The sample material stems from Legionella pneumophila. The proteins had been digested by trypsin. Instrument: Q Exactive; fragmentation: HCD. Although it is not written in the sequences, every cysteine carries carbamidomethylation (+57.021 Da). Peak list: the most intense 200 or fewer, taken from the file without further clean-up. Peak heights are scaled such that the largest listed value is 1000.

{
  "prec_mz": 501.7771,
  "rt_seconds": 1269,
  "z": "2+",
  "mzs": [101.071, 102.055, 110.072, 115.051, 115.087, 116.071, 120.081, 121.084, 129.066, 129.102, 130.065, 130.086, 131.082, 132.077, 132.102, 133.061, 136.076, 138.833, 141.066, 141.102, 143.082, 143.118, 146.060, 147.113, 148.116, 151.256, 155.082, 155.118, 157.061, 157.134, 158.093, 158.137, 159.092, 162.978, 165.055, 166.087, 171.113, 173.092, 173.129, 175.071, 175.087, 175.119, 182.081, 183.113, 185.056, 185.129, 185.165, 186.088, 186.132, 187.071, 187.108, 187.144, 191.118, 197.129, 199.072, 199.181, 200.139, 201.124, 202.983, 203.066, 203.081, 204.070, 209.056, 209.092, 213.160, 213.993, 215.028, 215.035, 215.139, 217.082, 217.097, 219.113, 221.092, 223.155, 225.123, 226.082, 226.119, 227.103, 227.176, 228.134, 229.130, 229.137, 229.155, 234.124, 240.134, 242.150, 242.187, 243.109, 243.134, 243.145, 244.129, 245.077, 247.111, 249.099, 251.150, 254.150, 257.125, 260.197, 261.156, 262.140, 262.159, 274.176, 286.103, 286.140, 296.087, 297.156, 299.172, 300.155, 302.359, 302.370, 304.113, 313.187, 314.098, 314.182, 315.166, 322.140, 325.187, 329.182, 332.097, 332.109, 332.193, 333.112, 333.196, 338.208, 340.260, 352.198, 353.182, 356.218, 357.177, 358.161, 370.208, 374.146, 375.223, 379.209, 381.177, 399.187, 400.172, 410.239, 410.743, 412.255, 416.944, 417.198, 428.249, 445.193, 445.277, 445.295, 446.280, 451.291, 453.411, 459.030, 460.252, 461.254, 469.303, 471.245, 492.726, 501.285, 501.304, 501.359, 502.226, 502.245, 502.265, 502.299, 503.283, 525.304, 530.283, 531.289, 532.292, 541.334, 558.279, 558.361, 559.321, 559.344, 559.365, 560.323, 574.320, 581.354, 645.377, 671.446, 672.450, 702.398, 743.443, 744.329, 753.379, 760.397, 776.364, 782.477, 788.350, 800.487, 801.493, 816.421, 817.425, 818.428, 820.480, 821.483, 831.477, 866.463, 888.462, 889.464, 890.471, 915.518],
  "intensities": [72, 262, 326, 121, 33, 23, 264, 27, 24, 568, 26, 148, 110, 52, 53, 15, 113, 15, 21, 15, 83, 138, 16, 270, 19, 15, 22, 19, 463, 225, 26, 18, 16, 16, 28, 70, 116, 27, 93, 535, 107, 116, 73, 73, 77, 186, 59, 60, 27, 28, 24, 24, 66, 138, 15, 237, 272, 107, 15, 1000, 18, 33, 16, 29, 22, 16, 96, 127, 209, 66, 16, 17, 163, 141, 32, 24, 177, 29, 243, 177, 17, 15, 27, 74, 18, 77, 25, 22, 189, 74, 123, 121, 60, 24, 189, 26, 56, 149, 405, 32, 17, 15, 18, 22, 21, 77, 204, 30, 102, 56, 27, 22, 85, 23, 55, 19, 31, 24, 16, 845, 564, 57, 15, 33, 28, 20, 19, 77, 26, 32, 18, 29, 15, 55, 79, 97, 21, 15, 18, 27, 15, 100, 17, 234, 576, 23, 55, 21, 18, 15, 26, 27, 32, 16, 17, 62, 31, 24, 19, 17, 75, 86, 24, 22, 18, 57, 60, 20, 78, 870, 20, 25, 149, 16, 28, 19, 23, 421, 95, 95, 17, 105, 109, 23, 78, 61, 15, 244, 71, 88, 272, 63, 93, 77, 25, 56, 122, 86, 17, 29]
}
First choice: SDEIILANK, 99%
Mass error: +0.3 ppm; Share of listed intensity explained: 55%; Cleavages seen: 8 of 8; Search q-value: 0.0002; Neutral mass: 1001.540 Da; Residues whose order the peaks leave open: none
Peaks accounted for:
102.055: immonium E
129.102: y1-H2O
130.086: y1-NH3
147.113: y1
148.116: y1 M+1
157.134: int(LA-CO)
158.093: int(AN-CO)
158.137: int(LA-CO) M+1
175.071: a2
185.056: b2-H2O
185.129: int(LA)
186.088: int(AN)
186.132: int(LA) M+1
199.181: int(II-CO)
203.066: b2
204.070: b2 M+1
215.139: int(EI-CO)
217.082: int(DE-CO)
225.123: int(EI-H2O)
227.176: int(II)
243.134: int(EI)
243.145: y2-H2O
244.129: y2-NH3
245.077: int(DE)
261.156: y2
262.159: y2 M+1
299.172: int(LAN)
304.113: a3
314.098: b3-H2O
314.182: y3-H2O
315.166: y3-NH3
332.109: b3
332.193: y3
333.112: b3 M+1
333.196: y3 M+1
338.208: int(EII-H2O)
340.260: int(IIL)
356.218: int(EII)
358.161: int(DEI)
412.255: int(ILAN)
417.198: a4
428.249: y4-NH3
445.193: b4
445.277: y4
446.280: y4 M+1
469.303: int(EIIL)
471.245: int(DEII)
530.283: a5
541.334: y5-NH3
558.279: b5
558.361: y5
559.365: y5 M+1
671.446: y6
672.450: y6 M+1
782.477: y7-H2O
800.487: y7
801.493: y7 M+1
915.518: y8